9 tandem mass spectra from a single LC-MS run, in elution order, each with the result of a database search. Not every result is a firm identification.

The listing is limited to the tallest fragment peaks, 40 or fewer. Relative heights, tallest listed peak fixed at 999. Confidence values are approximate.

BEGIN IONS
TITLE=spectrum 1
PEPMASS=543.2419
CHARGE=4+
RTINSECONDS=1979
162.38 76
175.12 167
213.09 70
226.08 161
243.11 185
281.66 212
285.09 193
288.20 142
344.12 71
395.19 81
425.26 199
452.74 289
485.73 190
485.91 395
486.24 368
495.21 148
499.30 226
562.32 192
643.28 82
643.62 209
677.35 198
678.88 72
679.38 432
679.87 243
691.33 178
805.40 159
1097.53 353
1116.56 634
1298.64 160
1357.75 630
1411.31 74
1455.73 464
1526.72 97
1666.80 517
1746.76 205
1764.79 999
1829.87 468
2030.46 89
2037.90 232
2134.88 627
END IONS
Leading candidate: NQYGSSHS[Phospho]LPDVQDHHIR
P(correct): 45%
Close rivals: NQYGSS[Phospho]HSLPDVQDHHIR (prob. 25%); NQYGS[Phospho]SHSLPDVQDHHIR (prob. 20%); NQY[Phospho]GSSHSLPDVQDHHIR (prob. 5%)
The peaks do not settle the modification site.
Identified fragments (best match):
m/z 175.12: y1
m/z 213.09: internal PD
m/z 226.08: b2-NH3
m/z 243.11: b2
m/z 281.66: y4(2+)
m/z 288.20: y2
m/z 425.26: y3
m/z 452.74: y7(2+)
m/z 562.32: y4
m/z 643.28: y16(3+)
m/z 677.35: y5
m/z 805.40: y6
m/z 1116.56: y9
m/z 1298.64: y11-H3PO4
m/z 1666.80: y15-H3PO4
m/z 1746.76: y15-H2O
m/z 1764.79: y15
m/z 1829.87: y16-H3PO4
m/z 2037.90: y17-H2O

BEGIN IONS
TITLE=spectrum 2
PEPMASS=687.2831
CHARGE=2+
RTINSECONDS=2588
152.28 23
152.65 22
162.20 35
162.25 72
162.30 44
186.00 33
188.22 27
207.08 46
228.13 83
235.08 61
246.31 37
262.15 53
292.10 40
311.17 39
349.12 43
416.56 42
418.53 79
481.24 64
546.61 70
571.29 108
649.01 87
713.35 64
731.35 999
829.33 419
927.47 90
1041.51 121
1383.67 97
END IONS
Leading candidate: M[Oxidation]SGGPVPSAS[Phospho]MTR
P(correct): 40%
Close rivals: M[Oxidation]SGGPVPSASMT[Phospho]R (prob. 25%); M[Oxidation]SGGPVPS[Phospho]ASMTR (prob. 20%)
The peaks do not settle the modification site.
Identified fragments (best match):
m/z 207.08: a2
m/z 235.08: b2
m/z 292.10: b3
m/z 311.17: internal GGPV
m/z 349.12: b4
m/z 481.24: b6-CH4SO
m/z 731.35: y7-H3PO4
m/z 829.33: y7
m/z 927.47: y9-H3PO4
m/z 1041.51: y11-H3PO4

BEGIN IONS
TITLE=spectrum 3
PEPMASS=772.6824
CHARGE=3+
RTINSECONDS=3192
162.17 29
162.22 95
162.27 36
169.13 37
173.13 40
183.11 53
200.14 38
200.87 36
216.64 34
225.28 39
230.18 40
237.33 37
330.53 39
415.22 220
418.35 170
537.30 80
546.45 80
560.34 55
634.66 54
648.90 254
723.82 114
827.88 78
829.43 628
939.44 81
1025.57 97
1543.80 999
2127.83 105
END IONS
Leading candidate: VTAS[Phospho]PVTSGETT[Phospho]PVPGDGVEKK
P(correct): 20%
Close rivals: VT[Phospho]ASPVTSGETT[Phospho]PVPGDGVEKK (prob. 10%); VTAS[Phospho]PVTS[Phospho]GETTPVPGDGVEKK (prob. 5%); VT[Phospho]ASPVTS[Phospho]GETTPVPGDGVEKK (prob. 5%); something unlisted (prob. 60%)
The peaks do not settle the modification site.
Identified fragments (best match):
m/z 173.13: a2
m/z 183.11: b2-H2O
m/z 415.22: y8(2+)
m/z 537.30: b6-H3PO4
m/z 560.34: y5
m/z 829.43: y8
m/z 939.44: y18(2+)
m/z 1025.57: y10

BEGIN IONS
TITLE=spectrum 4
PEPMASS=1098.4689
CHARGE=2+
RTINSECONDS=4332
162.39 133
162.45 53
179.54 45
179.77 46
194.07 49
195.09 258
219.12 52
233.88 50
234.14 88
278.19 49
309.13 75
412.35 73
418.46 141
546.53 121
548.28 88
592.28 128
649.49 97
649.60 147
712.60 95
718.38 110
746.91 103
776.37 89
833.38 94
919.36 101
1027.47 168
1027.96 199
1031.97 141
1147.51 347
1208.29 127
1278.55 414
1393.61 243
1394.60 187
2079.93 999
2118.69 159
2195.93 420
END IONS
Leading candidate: GHNTS[Phospho]IIDMGQEDENQLSK
P(correct): 65%
Close rivals: GHNT[Phospho]SIIDMGQEDENQLSK (prob. 35%)
The peaks do not settle the modification site.
Identified fragments (best match):
m/z 195.09: b2
m/z 234.14: y2
m/z 309.13: b3
m/z 592.28: b6-H3PO4
m/z 718.38: y6
m/z 833.38: y7
m/z 1147.51: y10
m/z 1278.55: y11
m/z 1393.61: y12
m/z 2195.93: p

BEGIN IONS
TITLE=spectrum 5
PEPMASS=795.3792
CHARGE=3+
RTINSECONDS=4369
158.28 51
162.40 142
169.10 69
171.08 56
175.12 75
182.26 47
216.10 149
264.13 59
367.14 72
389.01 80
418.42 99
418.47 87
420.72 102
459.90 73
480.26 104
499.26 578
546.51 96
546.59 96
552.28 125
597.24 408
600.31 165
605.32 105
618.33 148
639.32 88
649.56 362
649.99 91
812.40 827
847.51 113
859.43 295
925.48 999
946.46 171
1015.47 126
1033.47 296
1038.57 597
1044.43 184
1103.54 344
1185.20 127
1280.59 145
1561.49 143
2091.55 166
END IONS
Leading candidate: VAAHTANFLLNTSSGTTTPASS[Phospho]R
P(correct): 45%
Close rivals: VAAHTANFLLNTSSGTTTPAS[Phospho]SR (prob. 45%)
The peaks do not settle the modification site.
Identified fragments (best match):
m/z 169.10: internal PA
m/z 175.12: y1
m/z 216.10: internal NT
m/z 480.26: b5
m/z 499.26: y5-H3PO4
m/z 597.24: y5
m/z 600.31: y6-H3PO4
m/z 618.33: b12-H2O(2+)
m/z 812.40: b8
m/z 859.43: y9-H3PO4
m/z 925.48: b9
m/z 946.46: y10-H3PO4
m/z 1038.57: b10
m/z 1044.43: y10

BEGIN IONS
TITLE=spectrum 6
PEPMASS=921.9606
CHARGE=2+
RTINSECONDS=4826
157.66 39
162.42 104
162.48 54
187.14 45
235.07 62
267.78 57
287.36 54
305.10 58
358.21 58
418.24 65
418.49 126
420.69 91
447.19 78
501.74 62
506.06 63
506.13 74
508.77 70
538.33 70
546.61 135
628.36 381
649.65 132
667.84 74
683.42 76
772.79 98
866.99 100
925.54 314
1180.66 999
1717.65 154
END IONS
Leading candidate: ADIM[Oxidation]SEPSAPISPGLDVK
P(correct): 60%
Close rivals: something unlisted (prob. 40%)
Identified fragments:
m/z 235.07: internal M[Oxidation]S
m/z 447.19: b4
m/z 628.36: y6
m/z 925.54: y9
m/z 1180.66: y12

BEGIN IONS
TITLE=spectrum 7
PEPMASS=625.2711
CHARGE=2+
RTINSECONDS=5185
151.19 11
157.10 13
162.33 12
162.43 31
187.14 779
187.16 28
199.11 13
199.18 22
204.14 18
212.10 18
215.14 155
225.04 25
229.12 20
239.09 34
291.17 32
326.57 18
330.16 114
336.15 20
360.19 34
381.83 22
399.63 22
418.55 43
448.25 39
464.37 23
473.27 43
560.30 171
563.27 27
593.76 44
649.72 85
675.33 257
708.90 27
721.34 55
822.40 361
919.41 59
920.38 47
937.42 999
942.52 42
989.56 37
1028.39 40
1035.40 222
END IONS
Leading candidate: TLDFDSLS[Phospho]SGK
P(correct): 90%
Close rivals: TLDFDS[Phospho]LSSGK (prob. 5%); TLDFDSLSS[Phospho]GK (prob. 5%)
The peaks do not settle the modification site.
Identified fragments (best match):
m/z 187.14: a2
m/z 204.14: y2
m/z 215.14: b2
m/z 229.12: internal LD
m/z 291.17: y3
m/z 330.16: b3
m/z 360.19: y4-H3PO4
m/z 473.27: y5-H3PO4
m/z 560.30: y6-H3PO4
m/z 675.33: y7-H3PO4
m/z 822.40: y8-H3PO4
m/z 920.38: y8
m/z 937.42: y9-H3PO4
m/z 1028.39: b9-H2O
m/z 1035.40: y9

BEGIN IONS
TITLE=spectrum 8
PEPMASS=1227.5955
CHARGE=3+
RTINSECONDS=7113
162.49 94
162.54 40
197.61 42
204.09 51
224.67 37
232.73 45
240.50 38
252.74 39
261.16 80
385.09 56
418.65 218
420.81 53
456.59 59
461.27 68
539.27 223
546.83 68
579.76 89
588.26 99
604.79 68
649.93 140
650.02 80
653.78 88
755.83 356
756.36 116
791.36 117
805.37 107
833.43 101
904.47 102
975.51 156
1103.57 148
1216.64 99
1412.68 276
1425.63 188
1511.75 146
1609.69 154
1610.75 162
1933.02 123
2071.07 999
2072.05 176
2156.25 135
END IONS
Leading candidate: RIQSDVTHS[Phospho]AMFGVPVSQSTQQLQAATAEASLNK
P(correct): 35%
Close rivals: RIQS[Phospho]DVTHSAMFGVPVSQSTQQLQAATAEASLNK (prob. 30%); RIQSDVT[Phospho]HSAMFGVPVSQSTQQLQAATAEASLNK (prob. 20%)
The peaks do not settle the modification site.
Identified fragments (best match):
m/z 261.16: y2
m/z 461.27: y4
m/z 539.27: b10-H3PO4(2+)
m/z 579.76: b10-NH3(2+)
m/z 588.26: b10(2+)
m/z 604.79: b11-H3PO4(2+)
m/z 653.78: b11(2+)
m/z 755.83: b13(2+)
m/z 756.36: b14-H3PO4(2+)
m/z 805.37: b14(2+)
m/z 833.43: y8
m/z 904.47: y9
m/z 975.51: y10
m/z 1103.57: y11
m/z 1216.64: y12
m/z 1412.68: b13-H3PO4
m/z 1511.75: b14-H3PO4
m/z 1610.75: b30(2+)
m/z 2072.05: y20

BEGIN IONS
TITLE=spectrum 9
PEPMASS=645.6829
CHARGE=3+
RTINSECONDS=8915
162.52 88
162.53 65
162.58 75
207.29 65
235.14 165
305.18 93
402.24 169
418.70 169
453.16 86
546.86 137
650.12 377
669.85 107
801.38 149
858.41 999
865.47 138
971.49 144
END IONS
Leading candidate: YVAAYLLAVLGGNNNPSAK
P(correct): 90%
Identified fragments:
m/z 235.14: a2
m/z 305.18: y3
m/z 402.24: y4
m/z 801.38: y8
m/z 858.41: y9
m/z 971.49: y10

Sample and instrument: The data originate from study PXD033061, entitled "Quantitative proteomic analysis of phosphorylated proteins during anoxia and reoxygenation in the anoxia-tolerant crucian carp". The sample comes from Carassius carassius. Brain tissue lysed, acetone-precipitated, reduced, alkylated and trypsin-digested; phosphopeptides enriched on TiO2; nano-LC C18 50 cm, 180 min gradient; Q Exactive data-dependent top-10 HCD, label-free quantitation. Recorded for this sample: material: brain; extract: phosphopeptides (TiO2 enrichment). Proteolytic enzyme: trypsin. Acquisition instrument: Q Exactive.